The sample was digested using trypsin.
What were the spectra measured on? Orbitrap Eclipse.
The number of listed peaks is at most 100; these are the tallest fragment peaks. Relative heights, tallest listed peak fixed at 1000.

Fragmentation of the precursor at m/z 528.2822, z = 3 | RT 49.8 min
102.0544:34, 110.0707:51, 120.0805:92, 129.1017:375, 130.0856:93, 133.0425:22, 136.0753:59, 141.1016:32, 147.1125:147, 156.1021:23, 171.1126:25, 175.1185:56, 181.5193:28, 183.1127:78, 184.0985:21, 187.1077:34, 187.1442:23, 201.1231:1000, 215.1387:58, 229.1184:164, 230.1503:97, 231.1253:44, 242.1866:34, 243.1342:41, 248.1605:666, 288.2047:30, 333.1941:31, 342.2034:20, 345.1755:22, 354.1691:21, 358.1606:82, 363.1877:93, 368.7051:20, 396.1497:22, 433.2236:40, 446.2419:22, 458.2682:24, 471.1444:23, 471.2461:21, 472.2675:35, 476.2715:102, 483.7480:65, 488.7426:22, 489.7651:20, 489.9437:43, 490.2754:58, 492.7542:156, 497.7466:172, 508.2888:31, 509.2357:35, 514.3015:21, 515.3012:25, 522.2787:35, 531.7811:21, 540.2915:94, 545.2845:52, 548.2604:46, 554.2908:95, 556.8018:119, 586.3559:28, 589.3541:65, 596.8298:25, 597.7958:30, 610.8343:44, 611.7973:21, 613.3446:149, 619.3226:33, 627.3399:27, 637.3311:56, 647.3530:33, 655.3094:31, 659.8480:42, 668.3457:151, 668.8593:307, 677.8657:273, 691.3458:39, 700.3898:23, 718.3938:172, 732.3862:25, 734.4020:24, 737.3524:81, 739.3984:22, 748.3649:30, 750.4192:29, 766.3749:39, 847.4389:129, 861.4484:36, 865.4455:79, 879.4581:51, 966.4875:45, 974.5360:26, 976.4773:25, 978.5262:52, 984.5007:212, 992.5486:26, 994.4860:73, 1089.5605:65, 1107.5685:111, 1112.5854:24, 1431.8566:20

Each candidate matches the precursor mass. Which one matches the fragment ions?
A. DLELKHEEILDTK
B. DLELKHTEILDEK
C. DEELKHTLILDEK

A, peptide DLELKHEEILDTK. Matches among the b and y ions: 26 for A, 17 for B and 6 for C.

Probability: 99%
Peak assignments: y_1 +K (147.1125); y_2 +T (248.1605); y_3 +D (363.1877); y_4 +L (476.2715); y_5 +I (589.3541); y_6 +E (718.3938); y_7 +E (847.4389); y_8 +H (984.5007); y_8^2 (492.7542); y_9 +K (1112.5854); y_9^2 (556.8018); y_10^2 +L (613.3446); y_11^2 +E (677.8657); y_12^2 +L (734.4020); y_12^3 (489.9437); b_2 +DL (229.1184); b_3 +E (358.1606); b_4 +L (471.2461); b_6^2 +KH (368.7051); b_7 +E (865.4455); b_7^2 (433.2236); b_8 +E (994.4860); b_8^2 (497.7466); b_9 +I (1107.5685); b_9^2 (554.2908); b_10^2 +L (610.8343); b_11^2 +D (668.3457); y_1-H2O (129.1017); y_1-NH3 (130.0856); y_2-H2O (230.1503); y_3-H2O (345.1755); y_6-H2O (700.3898); y_8-H2O (966.4875); y_8-H2O^2 (483.7480); y_11-H2O^2 (668.8593); b_8-H2O (976.4773); b_8-H2O^2 (488.7426); b_9-H2O (1089.5605); b_9-H2O^2 (545.2845); a_2 (201.1231); p-H2O^3 (522.2787); int. LE-CO (215.1387); int. LK (242.1866); int. LE (243.1342); int. ILD (342.2034); int. HEE (396.1497); int. ELKH (508.2888); int. HEEI (509.2357); imm(E) (102.0544); imm(H) (110.0707); y_12^3+i (490.2754)